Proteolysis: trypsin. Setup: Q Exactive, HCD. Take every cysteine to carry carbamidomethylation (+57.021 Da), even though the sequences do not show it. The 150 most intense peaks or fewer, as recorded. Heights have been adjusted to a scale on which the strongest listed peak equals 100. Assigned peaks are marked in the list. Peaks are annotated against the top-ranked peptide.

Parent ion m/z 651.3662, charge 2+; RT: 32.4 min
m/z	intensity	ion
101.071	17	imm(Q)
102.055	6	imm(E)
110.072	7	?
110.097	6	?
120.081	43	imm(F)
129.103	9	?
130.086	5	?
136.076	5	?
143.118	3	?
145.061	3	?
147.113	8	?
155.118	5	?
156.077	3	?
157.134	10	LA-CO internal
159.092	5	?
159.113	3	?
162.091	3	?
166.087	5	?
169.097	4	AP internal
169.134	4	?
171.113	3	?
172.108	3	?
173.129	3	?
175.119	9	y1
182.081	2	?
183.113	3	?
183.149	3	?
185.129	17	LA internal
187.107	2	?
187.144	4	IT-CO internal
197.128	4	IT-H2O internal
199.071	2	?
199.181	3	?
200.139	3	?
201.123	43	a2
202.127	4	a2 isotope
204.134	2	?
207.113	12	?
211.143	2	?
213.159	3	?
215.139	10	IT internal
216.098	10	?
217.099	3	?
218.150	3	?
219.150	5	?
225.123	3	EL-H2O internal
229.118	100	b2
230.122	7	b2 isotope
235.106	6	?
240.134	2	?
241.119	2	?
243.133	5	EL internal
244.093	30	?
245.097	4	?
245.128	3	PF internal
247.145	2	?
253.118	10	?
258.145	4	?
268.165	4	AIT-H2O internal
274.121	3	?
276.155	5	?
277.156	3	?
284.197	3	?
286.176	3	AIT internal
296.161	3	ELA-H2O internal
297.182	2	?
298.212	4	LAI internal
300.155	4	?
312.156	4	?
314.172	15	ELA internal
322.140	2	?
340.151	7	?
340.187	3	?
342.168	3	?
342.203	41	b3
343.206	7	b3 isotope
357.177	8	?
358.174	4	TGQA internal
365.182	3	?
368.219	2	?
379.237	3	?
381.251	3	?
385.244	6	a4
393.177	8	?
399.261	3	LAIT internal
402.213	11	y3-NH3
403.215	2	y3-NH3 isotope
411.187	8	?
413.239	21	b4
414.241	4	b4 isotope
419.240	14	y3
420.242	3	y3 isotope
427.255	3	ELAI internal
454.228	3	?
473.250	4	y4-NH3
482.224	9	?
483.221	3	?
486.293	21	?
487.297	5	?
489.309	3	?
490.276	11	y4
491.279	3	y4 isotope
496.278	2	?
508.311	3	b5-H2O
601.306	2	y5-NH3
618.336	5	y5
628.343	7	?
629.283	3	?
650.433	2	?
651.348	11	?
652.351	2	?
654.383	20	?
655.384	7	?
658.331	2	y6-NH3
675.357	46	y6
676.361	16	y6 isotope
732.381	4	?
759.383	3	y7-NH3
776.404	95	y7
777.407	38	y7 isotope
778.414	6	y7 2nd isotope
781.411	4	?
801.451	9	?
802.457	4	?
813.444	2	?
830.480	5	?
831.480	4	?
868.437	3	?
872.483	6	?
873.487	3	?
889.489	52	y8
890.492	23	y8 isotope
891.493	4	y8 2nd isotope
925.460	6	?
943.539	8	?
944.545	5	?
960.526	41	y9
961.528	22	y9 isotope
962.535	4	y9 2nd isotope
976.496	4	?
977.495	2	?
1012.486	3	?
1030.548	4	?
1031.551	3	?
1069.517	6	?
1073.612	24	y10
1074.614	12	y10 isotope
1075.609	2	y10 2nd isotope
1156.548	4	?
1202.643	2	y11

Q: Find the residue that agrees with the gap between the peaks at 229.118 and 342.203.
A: The distance between the peaks is 113.085, which fits the residue mass of leucine or isoleucine (L/I), 113.084.

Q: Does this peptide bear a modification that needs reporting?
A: No, nothing to report.

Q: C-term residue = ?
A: R = arginine.

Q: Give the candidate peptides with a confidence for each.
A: VELAITGQAPFR (almost certain)

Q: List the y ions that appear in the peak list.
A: y1, y3, y4, y5, y6, y7, y8, y9, y10 and y11.

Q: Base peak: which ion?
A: The signal at m/z 229.118 corresponds to b2, namely the first 2 residues (VE), charge 1+.